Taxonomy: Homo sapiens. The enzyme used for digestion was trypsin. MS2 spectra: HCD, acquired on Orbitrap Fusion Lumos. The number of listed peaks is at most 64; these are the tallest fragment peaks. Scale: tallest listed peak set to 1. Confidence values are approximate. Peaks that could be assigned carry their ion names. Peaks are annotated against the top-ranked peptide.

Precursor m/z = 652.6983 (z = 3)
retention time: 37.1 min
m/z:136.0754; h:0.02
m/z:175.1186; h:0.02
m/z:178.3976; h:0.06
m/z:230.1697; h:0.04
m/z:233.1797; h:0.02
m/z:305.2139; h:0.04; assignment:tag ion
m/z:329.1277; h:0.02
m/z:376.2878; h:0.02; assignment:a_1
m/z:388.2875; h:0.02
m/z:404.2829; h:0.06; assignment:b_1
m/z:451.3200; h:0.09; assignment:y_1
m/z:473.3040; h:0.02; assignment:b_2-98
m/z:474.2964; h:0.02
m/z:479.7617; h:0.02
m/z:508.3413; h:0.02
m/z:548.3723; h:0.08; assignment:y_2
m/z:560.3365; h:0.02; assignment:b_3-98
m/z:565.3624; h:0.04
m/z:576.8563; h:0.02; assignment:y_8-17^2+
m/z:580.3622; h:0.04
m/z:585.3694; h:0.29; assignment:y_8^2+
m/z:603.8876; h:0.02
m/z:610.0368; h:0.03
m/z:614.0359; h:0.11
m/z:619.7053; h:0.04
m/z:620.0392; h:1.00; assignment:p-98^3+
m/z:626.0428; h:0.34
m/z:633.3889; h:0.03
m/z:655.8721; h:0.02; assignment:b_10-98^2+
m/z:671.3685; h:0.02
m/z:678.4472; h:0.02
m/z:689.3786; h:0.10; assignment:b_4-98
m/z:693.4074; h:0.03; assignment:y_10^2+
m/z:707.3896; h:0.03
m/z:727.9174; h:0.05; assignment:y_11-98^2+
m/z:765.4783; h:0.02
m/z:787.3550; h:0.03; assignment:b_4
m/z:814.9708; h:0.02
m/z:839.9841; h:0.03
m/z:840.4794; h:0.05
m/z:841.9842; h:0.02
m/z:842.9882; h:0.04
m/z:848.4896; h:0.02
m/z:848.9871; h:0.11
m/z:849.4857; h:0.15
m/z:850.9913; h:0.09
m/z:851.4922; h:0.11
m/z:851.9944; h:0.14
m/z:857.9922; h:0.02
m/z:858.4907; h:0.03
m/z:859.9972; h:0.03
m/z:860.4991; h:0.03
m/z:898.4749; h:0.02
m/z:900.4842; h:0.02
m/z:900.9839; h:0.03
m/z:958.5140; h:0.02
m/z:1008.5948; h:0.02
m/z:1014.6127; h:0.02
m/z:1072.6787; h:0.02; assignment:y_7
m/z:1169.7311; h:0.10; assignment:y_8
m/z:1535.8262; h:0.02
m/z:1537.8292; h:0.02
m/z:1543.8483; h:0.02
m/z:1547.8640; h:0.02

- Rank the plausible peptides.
  - [TMTpro]-VS[Phospho]SEPPASIRPK[TMTpro] (0.90)
- [TMTpro]-VSS[Phospho]EPPASIRPK[TMTpro] (0.05)
These differ only in where the modification sits.

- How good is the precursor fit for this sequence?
  The m/z calculates to 652.6986, so the error is -0.4 ppm.

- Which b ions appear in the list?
  b1 and b4.